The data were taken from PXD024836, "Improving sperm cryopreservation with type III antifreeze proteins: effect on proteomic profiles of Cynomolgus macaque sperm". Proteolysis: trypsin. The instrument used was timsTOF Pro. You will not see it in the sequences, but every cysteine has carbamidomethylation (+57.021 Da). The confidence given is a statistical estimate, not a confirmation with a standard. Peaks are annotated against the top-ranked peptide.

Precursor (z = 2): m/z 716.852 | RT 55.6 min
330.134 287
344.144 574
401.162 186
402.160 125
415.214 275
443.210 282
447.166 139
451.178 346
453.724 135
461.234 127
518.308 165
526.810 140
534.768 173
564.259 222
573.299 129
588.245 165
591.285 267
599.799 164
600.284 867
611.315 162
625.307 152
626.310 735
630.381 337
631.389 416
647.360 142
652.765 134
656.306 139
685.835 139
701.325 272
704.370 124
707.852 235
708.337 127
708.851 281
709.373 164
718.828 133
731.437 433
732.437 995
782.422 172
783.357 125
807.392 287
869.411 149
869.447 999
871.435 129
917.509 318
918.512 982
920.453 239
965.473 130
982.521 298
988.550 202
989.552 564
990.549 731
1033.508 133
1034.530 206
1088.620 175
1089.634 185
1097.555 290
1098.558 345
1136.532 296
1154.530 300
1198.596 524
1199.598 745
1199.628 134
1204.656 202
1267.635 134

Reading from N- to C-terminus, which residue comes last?
It is phenylalanine (F).

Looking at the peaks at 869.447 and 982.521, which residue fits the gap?
Measured gap 113.074 versus residue mass 113.084: a match to leucine or isoleucine (L/I).

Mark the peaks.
[(626.31, "y5"), (782.42, "y6 +R"), (869.45, "y7 +S"), (982.52, "y8 +L"), (1097.56, "y9 +D"), (1198.60, "y10 +T"), (599.80, "y10++"), (451.18, "b4"), (564.26, "b5 +L"), (807.39, "b7 +SR"), (1154.53, "b10 +PYS"), (1267.64, "b11 +L"), (591.29, "y10-NH3++"), (1136.53, "b10-H2O"), (625.31, "b11-H2O++"), (707.85, "p-H2O++"), (708.34, "p-NH3++"), (461.23, "internal PYSL"), (1098.56, "y9 iso1"), (1199.60, "y10 iso1")]

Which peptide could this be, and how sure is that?
AYTDLSRPYSLF
Chance of being right: 0.99